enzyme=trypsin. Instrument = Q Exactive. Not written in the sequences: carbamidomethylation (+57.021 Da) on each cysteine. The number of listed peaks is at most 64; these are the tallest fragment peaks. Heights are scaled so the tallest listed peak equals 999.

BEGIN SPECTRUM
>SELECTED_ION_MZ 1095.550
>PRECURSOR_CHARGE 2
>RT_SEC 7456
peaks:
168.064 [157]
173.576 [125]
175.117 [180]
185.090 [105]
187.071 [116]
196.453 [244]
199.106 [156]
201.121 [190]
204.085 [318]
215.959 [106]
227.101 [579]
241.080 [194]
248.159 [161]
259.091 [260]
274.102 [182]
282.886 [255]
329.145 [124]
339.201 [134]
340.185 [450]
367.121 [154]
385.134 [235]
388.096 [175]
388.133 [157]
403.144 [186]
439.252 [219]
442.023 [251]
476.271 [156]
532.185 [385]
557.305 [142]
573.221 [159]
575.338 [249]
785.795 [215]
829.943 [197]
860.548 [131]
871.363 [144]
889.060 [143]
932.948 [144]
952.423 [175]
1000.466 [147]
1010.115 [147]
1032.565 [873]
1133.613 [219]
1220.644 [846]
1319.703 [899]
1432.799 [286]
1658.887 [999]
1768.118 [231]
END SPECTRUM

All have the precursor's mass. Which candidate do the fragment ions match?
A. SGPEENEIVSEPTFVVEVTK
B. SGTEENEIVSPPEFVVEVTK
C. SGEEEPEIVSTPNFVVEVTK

C
Matched b and y ions stand at 3 for A, 3 for B and 14 for C.

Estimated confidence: 99%
What each peak is: {"187.071": "int(GE)", "199.106": "int(TP)", "201.121": "int(VT)", "227.101": "int(EP)", "241.080": "int(EE-H2O)", "248.159": "y2", "259.091": "int(EE)", "274.102": "b3", "340.185": "int(PEI)", "385.134": "b4-H2O", "388.133": "int(EEE)", "403.144": "b4", "439.252": "int(PEIV)", "476.271": "y4", "532.185": "b5", "557.305": "int(PNFVV)", "575.338": "y5", "829.943": "y15++", "871.363": "b8", "952.423": "b9-H2O", "1032.565": "y9", "1133.613": "y10", "1220.644": "y11", "1319.703": "y12", "1432.799": "y13", "1658.887": "y15"}